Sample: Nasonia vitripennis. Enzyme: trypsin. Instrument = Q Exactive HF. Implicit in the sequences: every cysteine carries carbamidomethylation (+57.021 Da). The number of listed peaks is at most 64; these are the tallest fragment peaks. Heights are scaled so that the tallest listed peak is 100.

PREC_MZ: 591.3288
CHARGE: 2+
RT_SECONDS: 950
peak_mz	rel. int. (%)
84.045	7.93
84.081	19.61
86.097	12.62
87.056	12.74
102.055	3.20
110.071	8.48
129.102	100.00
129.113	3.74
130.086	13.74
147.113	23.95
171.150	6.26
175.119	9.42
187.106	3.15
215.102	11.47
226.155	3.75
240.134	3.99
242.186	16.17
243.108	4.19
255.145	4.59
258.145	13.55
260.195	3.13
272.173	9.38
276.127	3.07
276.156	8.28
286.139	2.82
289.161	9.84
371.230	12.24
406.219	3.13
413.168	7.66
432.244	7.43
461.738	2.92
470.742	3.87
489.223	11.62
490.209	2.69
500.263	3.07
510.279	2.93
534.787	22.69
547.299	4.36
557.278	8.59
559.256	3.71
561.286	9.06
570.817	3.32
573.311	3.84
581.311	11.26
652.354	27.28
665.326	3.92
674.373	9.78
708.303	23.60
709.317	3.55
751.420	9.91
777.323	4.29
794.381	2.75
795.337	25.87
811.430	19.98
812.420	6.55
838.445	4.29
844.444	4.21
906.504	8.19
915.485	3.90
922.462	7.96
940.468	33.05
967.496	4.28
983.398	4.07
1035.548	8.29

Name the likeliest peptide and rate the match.
LKEHLEGVEK (confident)

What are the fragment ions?
84.05 = Imm-E-H2O; 84.08 = Imm-K-NH3; 86.10 = Imm-L/I; 102.06 = Imm-E; 110.07 = Imm-H; 129.10 = y1-H2O; 130.09 = y1-NH3; 147.11 = y1; 242.19 = b2; 258.15 = y2-H2O; 276.16 = y2; 286.14 = internal-EGV; 371.23 = b3; 406.22 = y7²⁺; 432.24 = y4; 461.74 = y8-H2O²⁺; 470.74 = y8²⁺; 534.79 = y9²⁺; 561.29 = y5; 674.37 = y6; 811.43 = y7; 906.50 = b8; 922.46 = y8-H2O; 940.47 = y8; 1035.55 = b9
Likely also present: VDESVAATHPR (2+, m/z 591.30): 175.12 = y1; 215.10 = b2; 272.17 = y2; 510.28 = y4; 581.31 = y5; 652.35 = y6; 751.42 = y7; 967.50 = y9